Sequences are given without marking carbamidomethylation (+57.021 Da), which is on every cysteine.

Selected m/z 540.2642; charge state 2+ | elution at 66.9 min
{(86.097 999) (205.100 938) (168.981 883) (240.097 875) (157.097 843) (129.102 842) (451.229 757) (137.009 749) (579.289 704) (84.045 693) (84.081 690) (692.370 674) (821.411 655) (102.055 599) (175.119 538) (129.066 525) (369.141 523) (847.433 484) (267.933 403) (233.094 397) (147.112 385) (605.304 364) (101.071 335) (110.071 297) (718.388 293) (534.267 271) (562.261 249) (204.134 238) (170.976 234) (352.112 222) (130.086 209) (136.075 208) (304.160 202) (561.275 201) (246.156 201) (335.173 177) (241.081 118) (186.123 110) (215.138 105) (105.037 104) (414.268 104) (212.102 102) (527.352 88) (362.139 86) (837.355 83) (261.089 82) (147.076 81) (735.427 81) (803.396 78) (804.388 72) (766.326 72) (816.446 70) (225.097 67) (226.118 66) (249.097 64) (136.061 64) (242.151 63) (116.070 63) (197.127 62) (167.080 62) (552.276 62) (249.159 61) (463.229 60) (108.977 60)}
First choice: TMELAAQGMK, probability 99%
Mods: none
Elemental formula: C44H78N12O15S2
Monoisotopic mass: 1078.5151 Da
Explained intensity: 39%
Bond coverage: 7 of 9
Observed mass: 1078.514 Da
Assignments: y1 147.112, y3 335.173, y4 463.229, y5 534.267, y6 605.304, y7 718.388, y8 847.433, b2 233.094, b3 362.139, y1-H2O 129.102, y1-NH3 130.086, a2 205.100, imm. E-H2O 84.045, imm. K-NH3 84.081, imm. L/I 86.097, imm. Q 101.071, imm. E 102.055

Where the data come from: Species in the dataset: Macaca mulatta and Rattus norvegicus. The sample: material: dorsolateral prefrontal cortex; time: 28.6 years of age; age group: aged; extract: heat-stable fraction, total lysate (unenriched). Protein digestion was performed with trypsin. The experiment used Q Exactive as its mass spectrometer.